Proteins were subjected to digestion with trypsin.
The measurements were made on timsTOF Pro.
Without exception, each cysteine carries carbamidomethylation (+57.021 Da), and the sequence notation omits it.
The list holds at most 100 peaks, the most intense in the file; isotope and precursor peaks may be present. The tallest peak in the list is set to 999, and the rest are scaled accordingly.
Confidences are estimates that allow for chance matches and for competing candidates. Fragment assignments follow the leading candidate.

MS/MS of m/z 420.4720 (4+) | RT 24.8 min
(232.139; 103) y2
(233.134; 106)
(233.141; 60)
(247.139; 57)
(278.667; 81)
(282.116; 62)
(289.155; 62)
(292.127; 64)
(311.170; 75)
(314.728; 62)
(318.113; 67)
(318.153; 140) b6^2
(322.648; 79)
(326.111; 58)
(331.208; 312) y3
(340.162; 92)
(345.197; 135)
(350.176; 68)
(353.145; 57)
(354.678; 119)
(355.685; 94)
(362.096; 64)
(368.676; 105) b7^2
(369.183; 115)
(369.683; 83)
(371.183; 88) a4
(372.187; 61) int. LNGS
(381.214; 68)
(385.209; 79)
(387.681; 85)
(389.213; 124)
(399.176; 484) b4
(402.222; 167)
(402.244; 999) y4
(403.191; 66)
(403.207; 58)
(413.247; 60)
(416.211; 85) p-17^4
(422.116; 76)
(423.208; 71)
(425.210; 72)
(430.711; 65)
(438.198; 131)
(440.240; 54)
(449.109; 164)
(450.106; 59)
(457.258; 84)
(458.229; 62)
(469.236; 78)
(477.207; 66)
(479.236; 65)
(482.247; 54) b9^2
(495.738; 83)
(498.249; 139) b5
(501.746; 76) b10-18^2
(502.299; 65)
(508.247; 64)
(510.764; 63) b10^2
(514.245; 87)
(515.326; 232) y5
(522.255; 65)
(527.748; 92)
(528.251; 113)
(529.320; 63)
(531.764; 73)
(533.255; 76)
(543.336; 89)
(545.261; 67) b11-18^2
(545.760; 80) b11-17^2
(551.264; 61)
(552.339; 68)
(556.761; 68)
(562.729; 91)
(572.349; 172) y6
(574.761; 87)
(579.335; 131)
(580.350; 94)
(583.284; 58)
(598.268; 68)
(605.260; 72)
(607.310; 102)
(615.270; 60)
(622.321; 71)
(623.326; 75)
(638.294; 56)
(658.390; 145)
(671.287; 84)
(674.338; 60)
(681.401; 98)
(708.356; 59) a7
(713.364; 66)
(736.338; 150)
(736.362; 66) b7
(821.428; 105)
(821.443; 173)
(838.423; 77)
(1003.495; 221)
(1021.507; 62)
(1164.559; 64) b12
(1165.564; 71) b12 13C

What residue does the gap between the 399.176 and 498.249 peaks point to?
Between the peaks lies a gap of 99.073, matching valine (V), for which the residue mass is 99.068.

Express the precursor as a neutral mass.
Taking the proton mass 1.00728 off the m/z and then multiplying by 4 gives 1677.859 Da.

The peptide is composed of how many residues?
The peptide is 17 residues long.

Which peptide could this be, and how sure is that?
#1 GGHFVHTLNGSGLAVGR (confidence 0.99)